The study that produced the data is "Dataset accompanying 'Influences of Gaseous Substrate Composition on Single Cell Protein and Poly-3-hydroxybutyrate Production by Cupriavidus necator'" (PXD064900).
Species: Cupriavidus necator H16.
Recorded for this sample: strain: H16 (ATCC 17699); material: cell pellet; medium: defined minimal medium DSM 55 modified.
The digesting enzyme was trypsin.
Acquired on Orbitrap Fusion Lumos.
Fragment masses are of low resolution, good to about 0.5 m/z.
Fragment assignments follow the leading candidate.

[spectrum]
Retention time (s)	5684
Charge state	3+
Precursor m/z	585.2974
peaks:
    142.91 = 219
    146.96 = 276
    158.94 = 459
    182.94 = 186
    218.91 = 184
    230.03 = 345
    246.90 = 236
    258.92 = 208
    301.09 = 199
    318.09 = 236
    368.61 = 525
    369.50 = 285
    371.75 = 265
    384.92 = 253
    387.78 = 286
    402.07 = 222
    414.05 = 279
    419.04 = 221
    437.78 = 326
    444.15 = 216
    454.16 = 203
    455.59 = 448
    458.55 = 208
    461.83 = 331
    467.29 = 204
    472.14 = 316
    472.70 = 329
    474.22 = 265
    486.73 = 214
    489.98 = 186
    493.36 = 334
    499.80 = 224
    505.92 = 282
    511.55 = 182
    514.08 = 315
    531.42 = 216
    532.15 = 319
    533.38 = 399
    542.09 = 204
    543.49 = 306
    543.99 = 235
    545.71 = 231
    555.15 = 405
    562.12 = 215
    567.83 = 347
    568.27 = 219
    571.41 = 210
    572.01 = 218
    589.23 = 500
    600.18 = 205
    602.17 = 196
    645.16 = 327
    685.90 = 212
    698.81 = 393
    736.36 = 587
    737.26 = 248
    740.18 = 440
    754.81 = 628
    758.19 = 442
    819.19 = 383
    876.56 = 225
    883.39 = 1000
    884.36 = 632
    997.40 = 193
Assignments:
y1 +K: 146.96
y5: 532.15
y6 +G: 589.23
y7 +F: 736.36
y7 2+: 368.61
y8 +F: 883.39
y10 2+ +II: 555.15
y13 2+ +DGD: 698.81
b2 +TG: 158.94
b3 +A: 230.03
b7: 645.16
b8 +I: 758.19
y4-NH3: 444.15
y7 isotope: 737.26
y8 isotope: 884.36
Best hit: TGAQDGDIIFFGADKAK
Estimated probability: 0.99
Intensity explained: 34% | Bonds covered: 10 of 16 | Protein match: Aspartate--tRNA(Asp/Asn) ligase (aspS, Q0KEG8) | Observed mass: 1752.870 Da